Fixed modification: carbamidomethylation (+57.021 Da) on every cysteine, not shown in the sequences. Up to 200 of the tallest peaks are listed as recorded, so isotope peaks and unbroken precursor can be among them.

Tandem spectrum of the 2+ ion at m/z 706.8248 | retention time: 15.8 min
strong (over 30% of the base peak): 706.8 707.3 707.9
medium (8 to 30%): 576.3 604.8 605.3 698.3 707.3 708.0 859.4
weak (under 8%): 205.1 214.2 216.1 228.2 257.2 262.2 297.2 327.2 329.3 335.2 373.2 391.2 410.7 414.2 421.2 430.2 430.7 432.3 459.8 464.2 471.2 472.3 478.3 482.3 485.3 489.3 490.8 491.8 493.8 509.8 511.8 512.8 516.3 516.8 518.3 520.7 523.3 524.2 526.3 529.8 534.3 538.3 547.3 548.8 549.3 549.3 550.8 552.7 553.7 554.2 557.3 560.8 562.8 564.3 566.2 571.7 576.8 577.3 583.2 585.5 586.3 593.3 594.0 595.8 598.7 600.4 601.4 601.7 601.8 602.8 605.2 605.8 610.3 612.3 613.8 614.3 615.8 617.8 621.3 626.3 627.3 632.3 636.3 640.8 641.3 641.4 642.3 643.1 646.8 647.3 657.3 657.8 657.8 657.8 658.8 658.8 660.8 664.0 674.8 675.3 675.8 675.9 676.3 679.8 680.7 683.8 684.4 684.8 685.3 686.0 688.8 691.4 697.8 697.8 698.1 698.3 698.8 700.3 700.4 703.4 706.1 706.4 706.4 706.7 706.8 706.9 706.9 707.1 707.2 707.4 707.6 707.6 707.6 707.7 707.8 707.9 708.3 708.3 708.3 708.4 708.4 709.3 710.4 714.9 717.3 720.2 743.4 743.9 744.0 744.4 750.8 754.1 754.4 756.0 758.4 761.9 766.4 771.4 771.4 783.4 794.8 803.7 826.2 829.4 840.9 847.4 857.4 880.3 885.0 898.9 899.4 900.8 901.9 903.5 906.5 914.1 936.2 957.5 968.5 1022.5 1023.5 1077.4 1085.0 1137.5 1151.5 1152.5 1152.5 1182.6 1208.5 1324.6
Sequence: VKTRDGSDYEGW
Conf.: very high
Mods: none; Calculated mass: 1411.6368 Da; Mass error: -1.2 ppm; Bond coverage: 8 of 11; Protein's organism: Homo sapiens
Peak identities: 205.1 (y1), 262.2 (y2), 391.2 (y3), 554.2 (y4), 228.2 (b2), 329.3 (b3), 485.3 (b4), 600.4 (b5), 859.4 (b8), 430.2 (b8++), 1022.5 (b9), 511.8 (b9++), 1151.5 (b10), 576.3 (b10++), 1208.5 (b11), 604.8 (b11++), 697.8 (precursor-H2O++), 601.4 (b5 iso1), 1152.5 (b10 iso1)

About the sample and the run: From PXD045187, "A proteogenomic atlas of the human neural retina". organism=Homo sapiens. Experimental condition: material: neural retina; clinical group: healthy (no visual impairment). Enzymatic digestion was performed using chymotrypsin. Spectrometer: timsTOF Pro 2. Fragments were measured at unit resolution, so match them within 0.5 m/z.